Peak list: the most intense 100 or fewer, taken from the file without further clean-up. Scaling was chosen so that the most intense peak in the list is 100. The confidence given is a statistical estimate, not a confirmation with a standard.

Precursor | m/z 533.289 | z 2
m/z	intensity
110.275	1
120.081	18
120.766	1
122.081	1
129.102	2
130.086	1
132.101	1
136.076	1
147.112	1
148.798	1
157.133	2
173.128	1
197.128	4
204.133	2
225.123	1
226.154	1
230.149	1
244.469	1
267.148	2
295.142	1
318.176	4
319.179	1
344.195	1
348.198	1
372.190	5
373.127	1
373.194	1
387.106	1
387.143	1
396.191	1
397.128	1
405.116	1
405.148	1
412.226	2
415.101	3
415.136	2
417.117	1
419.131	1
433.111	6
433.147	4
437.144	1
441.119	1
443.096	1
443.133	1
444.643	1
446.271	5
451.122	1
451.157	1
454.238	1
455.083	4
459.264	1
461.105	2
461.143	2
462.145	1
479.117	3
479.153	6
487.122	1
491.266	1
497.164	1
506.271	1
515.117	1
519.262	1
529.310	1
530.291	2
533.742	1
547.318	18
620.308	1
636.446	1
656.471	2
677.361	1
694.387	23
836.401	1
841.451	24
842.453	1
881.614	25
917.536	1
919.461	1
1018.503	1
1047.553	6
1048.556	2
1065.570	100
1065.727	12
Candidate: (-17.03)-QIFFTKNGK
Probability correct: 99%
Runners-up: none
Mods: cyclisation to pyroglutamate on the N-terminus
Calculated mass: 1064.5655 Da
Share of listed intensity explained: 65%
Source protein: SPRY domain-containing protein 3 (SPRYD3, Q8NCJ5)
Residues: 160-168
Organism: Homo sapiens
Precursor neutral mass: 1064.563 Da
Peak annotations: 120.081: imm(F); 129.102: y1-H2O; 130.086: y1-NH3; 147.112: y1; 197.128: a2; 204.133: y2; 225.123: b2; 318.176: y3; 319.179: y3 M+1; 344.195: a3; 372.190: b3; 373.194: b3 M+1; 396.191: FFT internal; 412.226: y7-H2O++; 446.271: y4; 491.266: a4; 519.262: b4; 529.310: y5-H2O; 530.291: y5-NH3; 547.318: y5; 620.308: b5; 677.361: y6-NH3; 694.387: y6; 841.451: y7; 842.453: y7 M+1; 919.461: b8; 1065.570: parent

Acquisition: The biological source of the sample is Homo sapiens. The sample: strain: Jurkat; material: cells; health: T-cell acute lymphoblastic leukemia; treatment: lysis with sodium deoxycholate; dose: 0.25% (w/v); extract: HLA class I immunoprecipitation (W6/32); fraction: pooled even fractions. Protease treatment was omitted before the peptides were measured. Note that the instrument was Orbitrap Fusion Lumos.